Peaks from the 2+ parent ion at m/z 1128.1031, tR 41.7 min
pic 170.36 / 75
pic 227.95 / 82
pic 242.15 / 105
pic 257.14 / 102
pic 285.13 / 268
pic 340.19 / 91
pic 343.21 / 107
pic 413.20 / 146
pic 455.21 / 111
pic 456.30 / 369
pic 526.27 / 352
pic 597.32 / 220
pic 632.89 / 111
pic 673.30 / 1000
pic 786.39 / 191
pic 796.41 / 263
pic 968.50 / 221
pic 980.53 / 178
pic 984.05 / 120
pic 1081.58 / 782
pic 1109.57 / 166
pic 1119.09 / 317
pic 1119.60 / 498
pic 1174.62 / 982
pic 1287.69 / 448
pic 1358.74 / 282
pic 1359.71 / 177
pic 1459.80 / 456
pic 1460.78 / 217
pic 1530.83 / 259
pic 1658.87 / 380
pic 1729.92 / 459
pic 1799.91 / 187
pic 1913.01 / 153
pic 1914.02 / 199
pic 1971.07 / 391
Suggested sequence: HFGAIAQATALPVMLYDIPAR, probability 0.99
Calculated monoisotopic mass: 2254.1932 Da | Precursor mass error: -0.7 ppm | Bonds covered: 12 of 20 | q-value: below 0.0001 | Protein match: 4-hydroxy-tetrahydrodipicolinate synthase (dapA1, A0A0D8FWS0) | Species: Ferrimicrobium acidiphilum | Neutral mass: 2254.192 Da | Order taken from the database: H1-F2, P12-D17, P19-R21
Ion assignments:
242.15: int(GAI)
257.14: a2
285.13: b2
343.21: y3
413.20: b4
456.30: y4
526.27: b5
597.32: b6
796.41: b8
968.50: b10
1081.58: b11
1119.09: parent-18(2+)
1119.60: parent-17(2+)
1174.62: y10
1287.69: y11
1358.74: y12
1459.80: y13
1530.83: y14
1658.87: y15
1729.92: y16
1799.91: b17
1913.01: b18
1914.02: y18
1971.07: y19

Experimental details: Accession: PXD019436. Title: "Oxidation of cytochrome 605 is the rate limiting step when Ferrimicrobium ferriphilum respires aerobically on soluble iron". Sample: Ferrimicrobium acidiphilum DSM 19497. Experimental condition: strain: DSM 19497; material: cells. Proteins were cut into peptides with trypsin. Precursors were fragmented using HCD; instrument: Orbitrap Fusion.